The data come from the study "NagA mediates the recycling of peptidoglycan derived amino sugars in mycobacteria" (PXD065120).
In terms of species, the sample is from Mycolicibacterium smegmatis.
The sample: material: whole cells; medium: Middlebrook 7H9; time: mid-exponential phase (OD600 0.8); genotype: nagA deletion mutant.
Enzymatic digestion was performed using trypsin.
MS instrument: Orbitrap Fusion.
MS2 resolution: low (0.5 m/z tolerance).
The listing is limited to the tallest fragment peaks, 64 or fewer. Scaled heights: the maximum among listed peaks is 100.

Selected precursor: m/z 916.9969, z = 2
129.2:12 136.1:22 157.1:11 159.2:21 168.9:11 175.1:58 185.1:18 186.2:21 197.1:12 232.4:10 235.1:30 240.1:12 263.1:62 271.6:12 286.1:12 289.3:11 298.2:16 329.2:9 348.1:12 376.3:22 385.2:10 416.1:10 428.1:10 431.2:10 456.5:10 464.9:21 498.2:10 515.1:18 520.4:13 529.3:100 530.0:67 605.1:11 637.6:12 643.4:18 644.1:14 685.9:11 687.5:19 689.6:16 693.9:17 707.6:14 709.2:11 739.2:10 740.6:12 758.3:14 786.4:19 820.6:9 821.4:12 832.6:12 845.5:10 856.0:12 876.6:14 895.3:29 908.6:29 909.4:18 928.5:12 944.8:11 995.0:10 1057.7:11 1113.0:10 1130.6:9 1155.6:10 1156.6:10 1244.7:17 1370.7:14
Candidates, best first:
* TTQPQSPVTVTPPLPNR, probability 70%
Peaks accounted for: y1 or a2 = 175.1 | b2-H2O = 185.1 | y2 = 289.3 | b4 = 428.1 | b6 = 643.4 | b7 = 740.6 | y8-NH3 = 876.6